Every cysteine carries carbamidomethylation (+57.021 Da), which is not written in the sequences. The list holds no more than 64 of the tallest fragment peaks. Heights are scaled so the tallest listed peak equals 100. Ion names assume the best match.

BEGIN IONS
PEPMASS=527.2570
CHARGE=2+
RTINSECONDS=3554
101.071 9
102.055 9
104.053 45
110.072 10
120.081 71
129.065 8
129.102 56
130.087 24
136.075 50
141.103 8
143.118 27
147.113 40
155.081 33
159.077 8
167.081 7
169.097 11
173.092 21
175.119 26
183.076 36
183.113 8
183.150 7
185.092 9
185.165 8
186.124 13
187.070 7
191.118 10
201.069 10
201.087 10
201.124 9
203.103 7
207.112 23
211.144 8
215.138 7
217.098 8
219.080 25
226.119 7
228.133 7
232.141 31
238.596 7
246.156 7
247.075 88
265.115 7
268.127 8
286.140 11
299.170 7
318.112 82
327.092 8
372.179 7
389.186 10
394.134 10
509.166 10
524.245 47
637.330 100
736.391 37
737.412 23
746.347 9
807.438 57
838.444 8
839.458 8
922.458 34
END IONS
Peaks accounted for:
637.33 → y5
247.08 → b2
318.11 → b3
807.44 → y7
136.08 → immonium Y
524.25 → y4
104.05 → immonium M
736.39 → y6
922.46 → y8
232.14 → y2
175.12 → y1
219.08 → a2
286.14 → DAV internal
102.06 → immonium E
159.08 → DA-CO internal
187.07 → DA internal
Candidate: MDAVLYEGR
Estimated probability: 0.99
Alternative assignments: none found
PTMs: none | Formula: C45H72N12O15S | Precursor error: +3.2 ppm | Bonds covered: 7 of 8

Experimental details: Proteolytic enzyme: trypsin. MS instrument: Q Exactive HF | fragmentation: HCD.